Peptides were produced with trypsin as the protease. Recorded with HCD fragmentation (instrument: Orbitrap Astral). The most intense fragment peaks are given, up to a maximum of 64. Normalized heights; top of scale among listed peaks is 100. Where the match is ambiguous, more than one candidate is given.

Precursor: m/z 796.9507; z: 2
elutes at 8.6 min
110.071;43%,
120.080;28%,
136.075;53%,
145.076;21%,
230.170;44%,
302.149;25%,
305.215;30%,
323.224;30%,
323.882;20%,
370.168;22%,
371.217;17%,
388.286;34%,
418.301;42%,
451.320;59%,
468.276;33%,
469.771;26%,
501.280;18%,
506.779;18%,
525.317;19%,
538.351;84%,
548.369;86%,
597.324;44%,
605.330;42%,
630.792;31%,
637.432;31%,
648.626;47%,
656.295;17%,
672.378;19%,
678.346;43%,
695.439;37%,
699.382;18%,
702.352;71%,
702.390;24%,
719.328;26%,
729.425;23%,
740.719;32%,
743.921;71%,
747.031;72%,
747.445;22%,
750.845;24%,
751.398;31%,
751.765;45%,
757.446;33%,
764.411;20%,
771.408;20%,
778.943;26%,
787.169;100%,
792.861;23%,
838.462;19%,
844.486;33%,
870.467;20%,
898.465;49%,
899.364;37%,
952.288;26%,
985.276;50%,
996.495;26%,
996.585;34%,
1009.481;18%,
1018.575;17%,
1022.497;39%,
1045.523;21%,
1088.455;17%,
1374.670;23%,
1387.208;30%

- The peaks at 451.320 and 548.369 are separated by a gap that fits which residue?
  Between the peaks lies a gap of 97.049, matching proline (P), for which the residue mass is 97.053.

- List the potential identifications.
  [+304.2071]-YEPGFFPK[+304.2071]
Probability correct: 0.99

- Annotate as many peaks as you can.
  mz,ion
120.080,imm(F)
136.075,imm(Y)
302.149,int PGF
305.215,whole tag
451.320,y1+
468.276,b1+
548.369,y2+
597.324,b2+
695.439,y3+
751.398,b4+
870.467,a5+
898.465,b5+
996.585,y6+
1045.523,b6+

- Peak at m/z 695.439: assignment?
  mz=695.439; ion=y3+; description=the last 3 residues (FPK), charge 1+

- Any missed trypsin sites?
  There are none.